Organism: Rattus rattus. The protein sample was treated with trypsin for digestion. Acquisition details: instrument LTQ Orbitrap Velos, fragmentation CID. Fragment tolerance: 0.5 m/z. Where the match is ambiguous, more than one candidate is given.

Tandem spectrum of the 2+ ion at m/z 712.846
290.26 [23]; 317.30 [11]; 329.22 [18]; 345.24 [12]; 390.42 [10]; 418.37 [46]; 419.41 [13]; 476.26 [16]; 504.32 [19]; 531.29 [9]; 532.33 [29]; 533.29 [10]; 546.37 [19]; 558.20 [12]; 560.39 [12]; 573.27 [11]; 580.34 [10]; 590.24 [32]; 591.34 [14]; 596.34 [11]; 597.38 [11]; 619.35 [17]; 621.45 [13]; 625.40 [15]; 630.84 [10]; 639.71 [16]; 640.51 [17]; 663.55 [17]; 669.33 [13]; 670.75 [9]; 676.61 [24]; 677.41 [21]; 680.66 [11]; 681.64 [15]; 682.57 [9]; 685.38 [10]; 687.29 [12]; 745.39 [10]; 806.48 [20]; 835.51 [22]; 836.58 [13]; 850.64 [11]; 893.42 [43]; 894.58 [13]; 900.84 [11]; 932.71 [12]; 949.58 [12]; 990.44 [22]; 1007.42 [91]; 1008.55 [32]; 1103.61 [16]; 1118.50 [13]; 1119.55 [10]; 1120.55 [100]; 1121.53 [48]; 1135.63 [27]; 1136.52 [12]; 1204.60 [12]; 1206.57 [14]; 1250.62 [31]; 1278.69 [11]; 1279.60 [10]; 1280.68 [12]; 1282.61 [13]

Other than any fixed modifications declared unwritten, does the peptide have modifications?
Yes, the peptide is modified: an iTRAQ 8-plex tag on the N-terminus.

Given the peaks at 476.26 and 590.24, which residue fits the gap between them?
With a residue mass of 114.04, asparagine (N) matches the gap of 113.98.

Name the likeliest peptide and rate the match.
[iTRAQ8plex]-LNSSENGEDR
Reliability: secure

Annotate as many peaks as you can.
  290.26 y2
  390.42 a1
  418.37 b1
  419.41 b1 isotope
  476.26 y4
  504.32 a2 or y9++
  532.33 b2
  533.29 b2 isotope
  573.27 y5-NH3
  590.24 y5
  619.35 b3
  806.48 y7
  835.51 b5
  836.58 b5 isotope
  893.42 y8
  894.58 y8 isotope
  949.58 b6
  990.44 y9-NH3
  1007.42 y9
  1008.55 y9 isotope
  1118.50 b8-NH3
  1119.55 b8-NH3 isotope
  1135.63 b8
  1136.52 b8 isotope
  1250.62 b9

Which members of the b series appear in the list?
b1, b2, b3, b5, b6, b8 and b9.